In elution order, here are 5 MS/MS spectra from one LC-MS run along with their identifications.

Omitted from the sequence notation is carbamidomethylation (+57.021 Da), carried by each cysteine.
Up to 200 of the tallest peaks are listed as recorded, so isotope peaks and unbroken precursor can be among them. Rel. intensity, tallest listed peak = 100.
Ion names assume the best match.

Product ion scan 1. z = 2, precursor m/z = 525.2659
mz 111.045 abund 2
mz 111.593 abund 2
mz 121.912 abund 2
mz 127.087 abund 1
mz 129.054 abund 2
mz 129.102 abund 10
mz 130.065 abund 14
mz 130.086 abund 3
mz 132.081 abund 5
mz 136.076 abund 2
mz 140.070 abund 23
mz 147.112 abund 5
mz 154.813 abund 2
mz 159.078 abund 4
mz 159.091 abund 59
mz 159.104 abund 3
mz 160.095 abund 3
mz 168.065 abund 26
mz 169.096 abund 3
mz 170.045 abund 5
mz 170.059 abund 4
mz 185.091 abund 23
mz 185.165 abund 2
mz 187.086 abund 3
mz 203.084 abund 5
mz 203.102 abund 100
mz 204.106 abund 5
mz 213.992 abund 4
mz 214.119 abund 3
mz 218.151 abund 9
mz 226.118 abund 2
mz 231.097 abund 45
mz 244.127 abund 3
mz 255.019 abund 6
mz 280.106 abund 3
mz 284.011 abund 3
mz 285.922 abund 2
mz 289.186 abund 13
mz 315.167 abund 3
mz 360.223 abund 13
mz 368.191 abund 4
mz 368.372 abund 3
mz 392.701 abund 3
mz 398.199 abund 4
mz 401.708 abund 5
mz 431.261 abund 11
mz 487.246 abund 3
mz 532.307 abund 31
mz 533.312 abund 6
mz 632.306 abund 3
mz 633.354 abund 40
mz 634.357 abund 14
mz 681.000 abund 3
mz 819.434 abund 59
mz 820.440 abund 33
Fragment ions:
y1-H2O	129.102
y1-NH3	130.086
y1	147.112
immonium W	159.091
immonium W 13C	160.095
a2	203.102
a2 13C	204.106
int(AAA)	214.119
y2	218.151
int(TAA-H2O)	226.118
b2	231.097
int(TAA)	244.127
y3	289.186
int(TAAA)	315.167
y4	360.223
y8-NH3^2	401.708
y5	431.261
y6	532.307
y6 13C	533.312
y7	633.354
y7 13C	634.357
y8	819.434
y8 13C	820.440
Best candidate: TQ[Deamidated]WTTAAAAK
Estimated confidence: firm, 99%
Close rivals: none close

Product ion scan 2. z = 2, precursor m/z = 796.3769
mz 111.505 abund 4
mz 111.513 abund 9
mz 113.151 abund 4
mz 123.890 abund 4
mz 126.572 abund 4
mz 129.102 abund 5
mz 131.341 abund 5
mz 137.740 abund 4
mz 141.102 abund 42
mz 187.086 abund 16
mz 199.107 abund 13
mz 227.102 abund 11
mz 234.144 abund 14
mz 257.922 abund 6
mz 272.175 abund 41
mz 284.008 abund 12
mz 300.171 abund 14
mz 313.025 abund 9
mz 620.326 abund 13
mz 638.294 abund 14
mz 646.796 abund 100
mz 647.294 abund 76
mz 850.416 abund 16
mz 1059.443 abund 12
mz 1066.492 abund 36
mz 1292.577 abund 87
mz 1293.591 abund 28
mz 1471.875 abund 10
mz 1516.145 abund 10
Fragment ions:
y1-H2O	129.102
int(PE-CO)	199.107
int(PE)	227.102
y2	234.144
a2	272.175
b2	300.171
y5	620.326
y11^2	646.796
y11^2 13C	647.294
y7	850.416
y9	1066.492
y11	1292.577
y11 13C	1293.591
Best candidate: LWPESETEKEESK
Estimated confidence: good, 90%
Close rivals: none close

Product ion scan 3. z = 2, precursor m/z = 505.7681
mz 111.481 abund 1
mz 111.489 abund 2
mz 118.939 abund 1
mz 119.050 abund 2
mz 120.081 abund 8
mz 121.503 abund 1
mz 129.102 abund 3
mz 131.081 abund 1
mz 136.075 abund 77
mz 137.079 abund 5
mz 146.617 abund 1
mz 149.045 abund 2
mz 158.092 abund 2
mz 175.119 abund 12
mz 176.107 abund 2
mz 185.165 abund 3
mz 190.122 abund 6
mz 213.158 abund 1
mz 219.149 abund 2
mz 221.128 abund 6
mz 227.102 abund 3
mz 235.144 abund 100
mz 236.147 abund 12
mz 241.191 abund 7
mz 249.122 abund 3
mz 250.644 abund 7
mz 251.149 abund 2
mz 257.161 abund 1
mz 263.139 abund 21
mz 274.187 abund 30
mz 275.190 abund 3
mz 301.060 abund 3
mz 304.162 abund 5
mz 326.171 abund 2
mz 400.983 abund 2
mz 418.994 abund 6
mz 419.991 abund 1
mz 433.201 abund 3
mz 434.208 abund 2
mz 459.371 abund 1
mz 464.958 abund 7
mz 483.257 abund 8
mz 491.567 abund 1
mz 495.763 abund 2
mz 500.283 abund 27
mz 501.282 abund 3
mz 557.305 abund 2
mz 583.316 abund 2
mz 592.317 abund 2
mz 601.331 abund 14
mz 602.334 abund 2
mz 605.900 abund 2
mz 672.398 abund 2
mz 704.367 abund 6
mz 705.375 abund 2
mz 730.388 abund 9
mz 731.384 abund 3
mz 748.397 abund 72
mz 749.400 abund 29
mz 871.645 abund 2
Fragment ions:
immonium F	120.081
immonium Y	136.075
immonium Y 13C	137.079
y1-NH3	158.092
y1	175.119
int(FT-CO)	221.128
int(PQ[Deamidated])	227.102
a2	235.144
a2 13C	236.147
int(FT)	249.122
y4^2	250.644
y2-NH3	257.161
b2	263.139
y2	274.187
y2 13C	275.190
int(PQ[Deamidated]V)	326.171
y4-NH3	483.257
y4	500.283
y4 13C	501.282
y5-H2O	583.316
y5	601.331
y5 13C	602.334
y6-H2O	730.388
y6-H2O 13C	731.384
y6	748.397
y6 13C	749.400
Best candidate: YVFTPQ[Deamidated]VR
Estimated confidence: firm, 99%
Close rivals: none close

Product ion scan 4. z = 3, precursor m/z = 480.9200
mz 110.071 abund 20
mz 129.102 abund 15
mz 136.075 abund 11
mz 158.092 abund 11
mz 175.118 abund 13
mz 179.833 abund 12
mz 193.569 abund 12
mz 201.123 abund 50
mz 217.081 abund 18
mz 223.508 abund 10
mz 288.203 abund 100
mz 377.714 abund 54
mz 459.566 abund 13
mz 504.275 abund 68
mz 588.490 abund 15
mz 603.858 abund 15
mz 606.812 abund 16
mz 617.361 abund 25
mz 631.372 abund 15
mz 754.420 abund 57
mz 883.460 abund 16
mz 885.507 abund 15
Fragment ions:
immonium H	110.071
y1-NH3	158.092
y1	175.118
int(LS)	201.123
int(SE)	217.081
y2	288.203
y6^2	377.714
y4	504.275
y10^2	606.812
y5	617.361
y6	754.420
y7	883.460
Best candidate: VQSELEHLSELR selected as M+1
Estimated confidence: good, 90%
Close rivals: none close

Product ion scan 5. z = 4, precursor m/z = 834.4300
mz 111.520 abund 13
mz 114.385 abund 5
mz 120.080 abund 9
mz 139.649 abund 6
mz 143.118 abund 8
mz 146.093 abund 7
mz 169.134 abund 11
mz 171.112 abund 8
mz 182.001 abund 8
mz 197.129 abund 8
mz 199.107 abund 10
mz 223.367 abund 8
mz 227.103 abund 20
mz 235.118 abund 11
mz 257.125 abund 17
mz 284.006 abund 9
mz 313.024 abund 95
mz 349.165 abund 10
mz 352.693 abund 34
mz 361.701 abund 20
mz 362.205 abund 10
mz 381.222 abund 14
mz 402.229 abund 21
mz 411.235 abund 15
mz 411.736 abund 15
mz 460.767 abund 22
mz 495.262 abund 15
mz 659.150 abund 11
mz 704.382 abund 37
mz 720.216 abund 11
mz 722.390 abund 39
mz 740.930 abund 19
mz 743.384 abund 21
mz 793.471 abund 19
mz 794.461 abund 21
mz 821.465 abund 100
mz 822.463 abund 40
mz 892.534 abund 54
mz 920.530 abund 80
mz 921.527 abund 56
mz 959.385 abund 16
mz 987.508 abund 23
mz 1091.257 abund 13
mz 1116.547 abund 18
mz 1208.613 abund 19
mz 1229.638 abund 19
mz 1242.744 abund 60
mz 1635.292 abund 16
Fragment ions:
immonium F	120.080
int(PV-CO)	169.134
int(PV)	197.129
int(PE-CO)	199.107
int(PE)	227.103
int(PH)	235.118
int(GAQ)	257.125
b7-H2O^2	352.693
b7^2	361.701
int(LTF)	362.205
y3	381.222
b8-H2O^2	402.229
b8^2	411.235
b8^2 13C	411.736
b9^2	460.767
y4	495.262
b7-H2O	704.382
b7	722.390
y6	743.384
a8	793.471
b8	821.465
b8 13C	822.463
a9	892.534
b9	920.530
b9 13C	921.527
y8	987.508
y9	1116.547
y10	1229.638
Best candidate: GPRPVQSVVPEMEESGAQLLLEMLTFNPHK selected as M+1
Estimated confidence: good, 90%
Close rivals: none close

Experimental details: Material from Homo sapiens was analysed. The protease here was trypsin. Dissociation method: HCD.